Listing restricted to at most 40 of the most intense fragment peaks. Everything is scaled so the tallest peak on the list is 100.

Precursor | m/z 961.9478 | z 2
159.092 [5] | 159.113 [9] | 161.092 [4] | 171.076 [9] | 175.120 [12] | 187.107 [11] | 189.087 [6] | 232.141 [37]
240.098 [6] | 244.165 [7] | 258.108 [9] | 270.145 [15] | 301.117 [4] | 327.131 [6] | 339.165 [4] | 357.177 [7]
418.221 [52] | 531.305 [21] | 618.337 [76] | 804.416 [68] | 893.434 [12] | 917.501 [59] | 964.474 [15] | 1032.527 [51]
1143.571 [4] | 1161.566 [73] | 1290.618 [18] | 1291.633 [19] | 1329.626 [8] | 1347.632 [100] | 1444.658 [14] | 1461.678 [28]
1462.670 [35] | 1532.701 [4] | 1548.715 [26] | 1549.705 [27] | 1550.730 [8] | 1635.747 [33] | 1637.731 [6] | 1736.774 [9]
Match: VSTSSNGEEDLWSLWGR
Estimated confidence: confident, 99%
Modifications: none
Chemical formula: C83H123N23O30
Precursor mass error: +0.2 ppm
Matched intensity: 88%
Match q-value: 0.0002
Organism: Trichoplusia ni
Peak annotations: imm(W) 159.092; a2 159.113; int. ST-CO 161.092; int. ST-H2O 171.076; y1 175.120; b2 187.107; int. ST 189.087; y2 232.141; b3-H2O 270.145; int. NGE 301.117; b4-H2O 357.177; y3 418.221; y4 531.305; y5 618.337; y6 804.416; y7 917.501; y8 1032.527; y9 1161.566; y10 1290.618; y11-H2O 1329.626; y11 1347.632; y12-NH3 1444.658; y12 1461.678; y12 iso1 1462.670; y13 1548.715; y13 iso1 1549.705; y14 1635.747

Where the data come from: The study's record names Spodoptera frugiperda and Trichoplusia ni. Experimental condition: strain: High Five; material: cells; extract: tryptic peptides, high pH reversed-phase prefractionated; method: MaxQuant Andromeda peak list, HCD FTMS. Digestion: trypsin. Peaks come from MaxQuant's processed lists, in which most multiply charged fragments are given as 1+.